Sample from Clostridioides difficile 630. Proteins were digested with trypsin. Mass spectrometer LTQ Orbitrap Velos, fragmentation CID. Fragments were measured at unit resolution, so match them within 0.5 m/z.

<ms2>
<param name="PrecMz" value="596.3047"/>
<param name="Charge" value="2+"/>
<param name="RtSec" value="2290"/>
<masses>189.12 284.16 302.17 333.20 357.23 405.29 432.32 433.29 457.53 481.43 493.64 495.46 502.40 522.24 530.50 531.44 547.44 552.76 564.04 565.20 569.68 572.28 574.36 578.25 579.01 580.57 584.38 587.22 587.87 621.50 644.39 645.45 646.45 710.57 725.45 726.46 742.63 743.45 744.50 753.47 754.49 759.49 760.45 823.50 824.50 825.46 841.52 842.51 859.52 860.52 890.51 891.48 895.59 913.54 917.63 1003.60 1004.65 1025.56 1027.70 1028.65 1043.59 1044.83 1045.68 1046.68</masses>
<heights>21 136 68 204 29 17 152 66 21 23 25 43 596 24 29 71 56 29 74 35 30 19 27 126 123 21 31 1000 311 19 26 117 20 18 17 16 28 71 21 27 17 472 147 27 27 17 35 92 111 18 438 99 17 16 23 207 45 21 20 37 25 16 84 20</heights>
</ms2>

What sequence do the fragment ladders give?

The precursor at m/z 596.3047 with charge 2+ has a neutral mass of 1190.595 Da.

y-ion series, C-terminus onward, starting at 19.018 (water plus a proton):
y 333.20: +314.18 = a gap consistent with K/Q + W
y 432.32: +99.12 = V
y 531.44: +99.12 = V
y 645.45: +114.01 = N
y 759.49: +114.04 = N
y 890.51: +131.02 = M
y 1003.60: +113.09 = L/I
From the last y ion to the intact peptide (MH+): 188.00 = a gap consistent with G + M, or S + T

b series (read from the N-terminus; start 1.007, a proton):
b2 189.12: +188.11 = a gap consistent with G + M, or S + T
b3 302.17: +113.05 = L/I
b4 433.29: +131.12 = M
b5 547.44: +114.15 = N
b7 760.45: +213.01 = a gap consistent with G + R, or N + V
b8 859.52: +99.07 = V
b 1045.68: +186.16 = a gap consistent with W, or A + D, or E + G, or S + V
From the final b ion to the full peptide (MH+, water subtracted): 127.91 = K/Q

Combined: (188.11 Da)LMNNVV(186.16 Da)(K/Q). These steps give only the mass of each gap. Mass does not tell L from I, so L stands for either.

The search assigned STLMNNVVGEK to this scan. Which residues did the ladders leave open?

The gap of 188.11 is ST, calculated 188.080.
The gap of 186.16 is GE, calculated 186.064.
Calculated mass 1190.597 Da; observed 1190.595 Da.

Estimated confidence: 0.99
Peaks accounted for: b2 189.12, b3-H2O 284.16, b3 302.17, y3 333.20, y4 432.32, b4 433.29, y9^2 502.40, y5 531.44, b5 547.44, precursor-H2O^2 587.22, b6-NH3 644.39, y6 645.45, y6 M+1 646.45, b7-NH3 743.45, b7-NH3 M+1 744.50, y7 759.49, b7 760.45, b8-H2O 841.52, b8-NH3 842.51, b8 859.52, b8 M+1 860.52, y8 890.51, y8 M+1 891.48, y9 1003.60, y9 M+1 1004.65, b10-NH3 1028.65, b10 1045.68, b10 M+1 1046.68